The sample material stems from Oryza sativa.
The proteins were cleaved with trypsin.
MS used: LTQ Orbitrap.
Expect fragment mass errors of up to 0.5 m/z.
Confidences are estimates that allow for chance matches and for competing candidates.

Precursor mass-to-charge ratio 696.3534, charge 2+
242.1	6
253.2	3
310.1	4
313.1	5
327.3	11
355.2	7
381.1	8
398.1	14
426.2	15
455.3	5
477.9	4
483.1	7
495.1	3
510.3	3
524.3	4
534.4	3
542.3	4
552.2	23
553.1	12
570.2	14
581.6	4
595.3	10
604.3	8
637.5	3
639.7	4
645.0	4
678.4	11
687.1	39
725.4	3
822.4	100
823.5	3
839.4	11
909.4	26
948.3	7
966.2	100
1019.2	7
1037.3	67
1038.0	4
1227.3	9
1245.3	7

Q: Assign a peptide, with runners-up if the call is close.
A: LAGLAGSPGDFC[Carbamidomethyl]VK
ID confidence: high, 99%

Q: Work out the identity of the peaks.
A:
y6: 725.4
y7: 822.4
y8: 909.4
y9: 966.2
y10: 1037.3
y12++: 604.3
y13++: 639.7
b3: 242.1
b4: 355.2
b5: 426.2
b6: 483.1
b7: 570.2
b10: 839.4
b13: 1245.3
y9-H2O: 948.3
y10-H2O++: 510.3
y12-H2O++: 595.3
b7-H2O: 552.2
b13-H2O: 1227.3
a4: 327.3
a5: 398.1
a7: 542.3
parent-H2O++: 687.1
y7 iso1: 823.5